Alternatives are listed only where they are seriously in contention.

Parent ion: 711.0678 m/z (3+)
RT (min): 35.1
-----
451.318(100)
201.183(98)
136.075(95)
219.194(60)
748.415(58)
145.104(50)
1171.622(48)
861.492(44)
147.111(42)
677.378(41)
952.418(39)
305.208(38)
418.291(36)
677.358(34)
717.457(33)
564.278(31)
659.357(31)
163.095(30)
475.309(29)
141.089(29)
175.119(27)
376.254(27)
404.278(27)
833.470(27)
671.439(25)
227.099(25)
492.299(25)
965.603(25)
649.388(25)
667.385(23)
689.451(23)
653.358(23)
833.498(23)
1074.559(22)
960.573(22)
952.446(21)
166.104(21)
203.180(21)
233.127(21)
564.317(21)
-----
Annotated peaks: 451.318 [y1+], 667.385 [y3+], 1074.559 [y6+], 1171.622 [y7+], 677.378 [b4+], 748.415 [b5+], 861.492 [b6+], 960.573 [b7+], 649.388 [y3-H2O+], 659.357 [b4-H2O+], 833.498 [a6+], 136.075 [imm. Y]
Candidate: [iTRAQ8plex]-GDSLAIVPPYFSEK[iTRAQ8plex]
How sure: 99%
Mods: an iTRAQ 8-plex tag on the N-terminus and an iTRAQ 8-plex tag on K14; Molecular formula: C85[13C]14H155N21[15N]2O28; Error: -0.3 ppm; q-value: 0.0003; Source protein: Uncharacterized protein (TEU_08165, A0A097QV02); Location: 113-126; Protein's organism: Thermococcus eurythermalis; Neutral mass: 2130.182 Da

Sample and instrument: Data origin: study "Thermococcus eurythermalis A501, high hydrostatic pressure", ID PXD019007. The sample derives from Thermococcus eurythermalis. The sample: strain: A501; material: cells; medium: Thermococcales rich medium; genome: CP008887-CP008888. Proteins were cut into peptides with trypsin. Recorded on TripleTOF 5600.